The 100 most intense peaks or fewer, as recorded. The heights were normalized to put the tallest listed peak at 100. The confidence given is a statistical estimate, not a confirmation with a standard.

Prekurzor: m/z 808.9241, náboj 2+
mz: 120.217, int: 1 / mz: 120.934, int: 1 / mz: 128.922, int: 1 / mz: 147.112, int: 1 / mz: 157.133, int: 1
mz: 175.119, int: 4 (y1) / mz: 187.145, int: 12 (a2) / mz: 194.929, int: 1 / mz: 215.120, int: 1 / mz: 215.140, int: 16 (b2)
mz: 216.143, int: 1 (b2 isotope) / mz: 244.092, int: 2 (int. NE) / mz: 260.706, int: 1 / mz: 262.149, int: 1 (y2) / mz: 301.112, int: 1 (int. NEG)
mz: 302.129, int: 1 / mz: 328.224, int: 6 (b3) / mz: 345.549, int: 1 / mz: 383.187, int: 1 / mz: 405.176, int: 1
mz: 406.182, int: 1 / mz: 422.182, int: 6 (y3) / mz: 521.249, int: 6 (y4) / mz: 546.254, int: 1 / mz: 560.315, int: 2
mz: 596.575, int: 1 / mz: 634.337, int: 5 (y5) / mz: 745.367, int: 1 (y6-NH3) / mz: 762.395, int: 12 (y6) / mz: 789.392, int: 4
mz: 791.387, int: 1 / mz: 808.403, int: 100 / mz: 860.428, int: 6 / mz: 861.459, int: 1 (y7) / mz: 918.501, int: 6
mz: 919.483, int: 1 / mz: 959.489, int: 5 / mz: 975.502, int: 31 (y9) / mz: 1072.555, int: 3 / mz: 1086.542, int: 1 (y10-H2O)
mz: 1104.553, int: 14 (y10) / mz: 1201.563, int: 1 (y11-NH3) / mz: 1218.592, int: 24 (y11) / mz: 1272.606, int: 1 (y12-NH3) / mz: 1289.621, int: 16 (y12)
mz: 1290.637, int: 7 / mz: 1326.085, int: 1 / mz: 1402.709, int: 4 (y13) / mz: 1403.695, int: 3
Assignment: TLLANEGGVQLVC[Carbamidomethyl]SR (0.99)
Chemical formula: C67H117N21O23S | Backbone bonds with an ion: 12 of 14 | Observed mass: 1615.834 Da

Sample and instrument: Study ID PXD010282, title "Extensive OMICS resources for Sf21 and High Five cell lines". Organisms in this study: Spodoptera frugiperda and Trichoplusia ni. The sample: strain: High Five; material: cells; extract: tryptic peptides, high pH reversed-phase prefractionated; method: MaxQuant Andromeda peak list, HCD FTMS. Proteins were subjected to digestion with trypsin. Fragment m/z values are singly charged equivalents where a charge could be assigned, and as recorded otherwise.